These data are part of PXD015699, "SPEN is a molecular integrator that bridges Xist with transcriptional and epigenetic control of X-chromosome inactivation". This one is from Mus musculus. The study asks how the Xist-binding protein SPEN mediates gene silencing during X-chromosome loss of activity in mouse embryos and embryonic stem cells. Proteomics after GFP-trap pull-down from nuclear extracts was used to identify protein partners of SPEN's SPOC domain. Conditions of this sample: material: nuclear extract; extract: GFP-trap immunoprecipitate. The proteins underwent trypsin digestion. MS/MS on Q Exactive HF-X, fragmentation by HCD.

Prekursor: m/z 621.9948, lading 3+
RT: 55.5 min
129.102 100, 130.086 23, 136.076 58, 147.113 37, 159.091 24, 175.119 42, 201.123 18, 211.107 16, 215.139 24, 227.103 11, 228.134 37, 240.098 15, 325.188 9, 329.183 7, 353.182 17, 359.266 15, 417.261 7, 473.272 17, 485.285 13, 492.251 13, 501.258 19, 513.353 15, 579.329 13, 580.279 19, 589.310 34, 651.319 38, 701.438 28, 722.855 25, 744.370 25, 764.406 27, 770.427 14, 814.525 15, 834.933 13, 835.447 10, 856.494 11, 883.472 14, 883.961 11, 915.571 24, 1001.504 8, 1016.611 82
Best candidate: VDREMLKEVIASGNFR (strong)
Modified residues: none
Elemental formula: C80H134N24O25S
Monoisotopic mass: 1862.9673 Da
Error: -2.5 ppm
Intensity explained: 21%
Species: Mus musculus
Observed mass: 1862.963 Da
Peak annotations:
  175.119 y1
  329.183 int(IASG)
  492.251 b8-H2O++
  501.258 b8++
  580.279 y5
  651.319 y6
  744.370 b6
  764.406 y7
  1001.504 b8